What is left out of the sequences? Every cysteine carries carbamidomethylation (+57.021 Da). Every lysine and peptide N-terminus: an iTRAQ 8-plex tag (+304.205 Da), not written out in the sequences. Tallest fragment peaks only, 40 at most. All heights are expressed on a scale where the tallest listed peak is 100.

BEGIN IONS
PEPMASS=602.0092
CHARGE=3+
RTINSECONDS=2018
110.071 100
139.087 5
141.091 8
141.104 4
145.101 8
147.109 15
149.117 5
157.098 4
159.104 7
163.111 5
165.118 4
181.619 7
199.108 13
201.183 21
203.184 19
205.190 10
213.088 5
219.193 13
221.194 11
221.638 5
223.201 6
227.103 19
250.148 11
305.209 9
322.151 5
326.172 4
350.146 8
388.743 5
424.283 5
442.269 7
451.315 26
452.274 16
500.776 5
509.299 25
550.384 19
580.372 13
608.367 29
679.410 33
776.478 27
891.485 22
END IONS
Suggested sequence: FGVAPDHPEVK
Probability: 99%
Mods: only the fixed ones
Intensity explained: 68%
Backbone bonds with an ion: 8 of 10
Measured neutral mass: 1803.006 Da
What each peak is:
451.32  y1+
550.38  y2+
776.48  y4+
388.74  y4++
452.27  b1+
509.30  b2+
608.37  b3+
679.41  b4+
891.49  b6+
424.28  a1+
580.37  a3+
157.10  int. GV
199.11  int. PE-CO
213.09  int. PD
227.10  int. PE
326.17  int. PEV
350.15  int. PDH
110.07  immonium H
305.21  intact tag

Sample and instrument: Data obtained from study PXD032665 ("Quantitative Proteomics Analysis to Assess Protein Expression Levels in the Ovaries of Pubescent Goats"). The sample was sourced from Capra hircus. Sample conditions: strain: Anhui white goat; material: ovary; itraq mix: prepubertal and pubertal ovaries. Proteins were digested with trypsin. Measurements were performed with Q Exactive HF as the instrument.